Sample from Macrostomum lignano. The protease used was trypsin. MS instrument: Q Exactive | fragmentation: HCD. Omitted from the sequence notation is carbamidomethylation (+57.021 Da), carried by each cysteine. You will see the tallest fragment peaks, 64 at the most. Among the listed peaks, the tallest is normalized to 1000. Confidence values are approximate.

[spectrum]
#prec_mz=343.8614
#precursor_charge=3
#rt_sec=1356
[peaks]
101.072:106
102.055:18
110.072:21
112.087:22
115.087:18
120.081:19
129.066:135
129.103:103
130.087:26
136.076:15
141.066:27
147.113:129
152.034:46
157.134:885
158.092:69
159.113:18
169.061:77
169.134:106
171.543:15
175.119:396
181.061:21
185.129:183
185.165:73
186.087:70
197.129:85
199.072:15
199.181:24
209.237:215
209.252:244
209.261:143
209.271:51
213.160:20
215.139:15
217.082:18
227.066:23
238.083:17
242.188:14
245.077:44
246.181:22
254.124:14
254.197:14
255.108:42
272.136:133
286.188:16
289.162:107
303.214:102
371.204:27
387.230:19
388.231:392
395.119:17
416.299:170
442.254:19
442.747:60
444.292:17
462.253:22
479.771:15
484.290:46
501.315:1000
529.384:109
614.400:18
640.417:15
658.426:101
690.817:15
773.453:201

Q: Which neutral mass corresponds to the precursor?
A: Result 1028.562 Da; calc: (m/z − 1.00728) × 3.

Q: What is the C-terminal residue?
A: Arginine [R].

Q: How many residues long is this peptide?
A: Residues: 9.

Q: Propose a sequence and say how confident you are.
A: AGQDELLKR - 0.99

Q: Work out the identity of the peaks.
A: y1 +R at 175.12 | y2 +K at 303.21 | y3 +L at 416.30 | y4 +L at 529.38 | y5 +E at 658.43 | y6 +D at 773.45 | y6++ at 387.23 | y8++ +GQ at 479.77 | b2 +AG at 129.07 | y1-NH3 at 158.09 | y2-NH3 at 286.19 | y5-H2O at 640.42 | y7-H2O++ at 442.25 | y7-NH3++ at 442.75 | a2 at 101.07 | E immonium at 102.06 | R-NH3 immonium at 112.09